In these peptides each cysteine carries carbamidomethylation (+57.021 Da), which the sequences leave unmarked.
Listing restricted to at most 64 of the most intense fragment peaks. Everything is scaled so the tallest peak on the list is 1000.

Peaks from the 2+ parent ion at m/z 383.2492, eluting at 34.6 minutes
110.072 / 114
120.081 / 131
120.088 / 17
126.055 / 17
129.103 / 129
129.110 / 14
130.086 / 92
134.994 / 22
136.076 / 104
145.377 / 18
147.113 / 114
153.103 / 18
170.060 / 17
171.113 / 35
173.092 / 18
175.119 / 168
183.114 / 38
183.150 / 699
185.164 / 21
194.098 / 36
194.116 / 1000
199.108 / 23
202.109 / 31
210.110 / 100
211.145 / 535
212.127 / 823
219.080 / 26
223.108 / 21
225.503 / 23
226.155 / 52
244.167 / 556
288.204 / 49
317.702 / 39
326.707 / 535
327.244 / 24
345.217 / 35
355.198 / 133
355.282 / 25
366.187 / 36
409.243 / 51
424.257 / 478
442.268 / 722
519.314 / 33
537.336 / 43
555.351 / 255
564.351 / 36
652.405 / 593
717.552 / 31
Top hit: LPLPTPK - favoured / IPIPTPK - outside chance
Neutral mass: 764.484 Da
Assignments, taking the likeliest candidate:
| m/z | ion |
|---|---|
| 147.113 | y1+ |
| 244.167 | y2+ |
| 345.217 | y3+ |
| 442.268 | y4+ |
| 555.351 | y5+ |
| 652.405 | y6+ |
| 326.707 | y6++ |
| 211.145 | b2+ |
| 129.103 | y1-H2O+ |
| 130.086 | y1-NH3+ |
| 226.155 | y2-H2O+ |
| 424.257 | y4-H2O+ |
| 537.336 | y5-H2O+ |
| 317.702 | y6-H2O++ |
| 183.150 | a2+ |
| 171.113 | int PT-CO |
| 199.108 | int PT |
| 409.243 | int PLPT |

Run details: Sample from Homo sapiens. Fragmentation mode: HCD.